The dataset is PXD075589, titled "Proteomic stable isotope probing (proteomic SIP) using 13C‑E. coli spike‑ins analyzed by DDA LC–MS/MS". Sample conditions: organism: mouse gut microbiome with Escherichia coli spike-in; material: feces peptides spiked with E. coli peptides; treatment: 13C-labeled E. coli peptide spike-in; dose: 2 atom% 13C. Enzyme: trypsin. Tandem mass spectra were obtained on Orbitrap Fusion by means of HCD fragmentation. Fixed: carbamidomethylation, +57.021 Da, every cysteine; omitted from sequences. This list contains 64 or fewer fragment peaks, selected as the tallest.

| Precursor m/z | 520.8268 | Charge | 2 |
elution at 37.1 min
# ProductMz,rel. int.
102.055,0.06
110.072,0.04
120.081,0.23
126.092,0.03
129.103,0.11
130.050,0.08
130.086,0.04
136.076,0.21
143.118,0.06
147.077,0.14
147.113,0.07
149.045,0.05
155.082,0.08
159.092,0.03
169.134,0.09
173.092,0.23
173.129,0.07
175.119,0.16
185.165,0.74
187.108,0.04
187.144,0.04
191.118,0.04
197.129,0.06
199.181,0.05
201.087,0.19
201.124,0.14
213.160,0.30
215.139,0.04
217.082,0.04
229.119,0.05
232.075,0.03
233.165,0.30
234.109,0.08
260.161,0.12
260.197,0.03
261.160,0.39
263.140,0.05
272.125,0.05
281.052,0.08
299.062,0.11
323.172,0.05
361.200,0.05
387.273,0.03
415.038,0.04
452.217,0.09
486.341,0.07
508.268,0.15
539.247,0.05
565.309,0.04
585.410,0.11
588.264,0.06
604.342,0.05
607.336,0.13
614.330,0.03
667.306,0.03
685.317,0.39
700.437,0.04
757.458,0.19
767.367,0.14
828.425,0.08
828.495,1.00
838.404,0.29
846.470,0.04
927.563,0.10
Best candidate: IVAGDVVVIR 99%
Precursor mass error: +0.1 ppm; Backbone bonds with an ion: 8 of 9; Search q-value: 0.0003; Measured neutral mass: 1039.639 Da
Interpreted peaks: {"175.119": "y(1)", "185.165": "a(2)", "213.160": "b(2)", "387.273": "y(3)", "486.341": "y(4)", "585.410": "y(5)", "700.437": "y(6)", "757.458": "y(7)", "828.495": "y(8)", "927.563": "y(9)"}
Likely also present: AEACVFWR/2 at m/z 519.74, with b(2) 201.087, b(3) 272.125, y(2) 361.200, y(3) 508.268, y(4) 607.336, y(5) 767.367, y(6) 838.404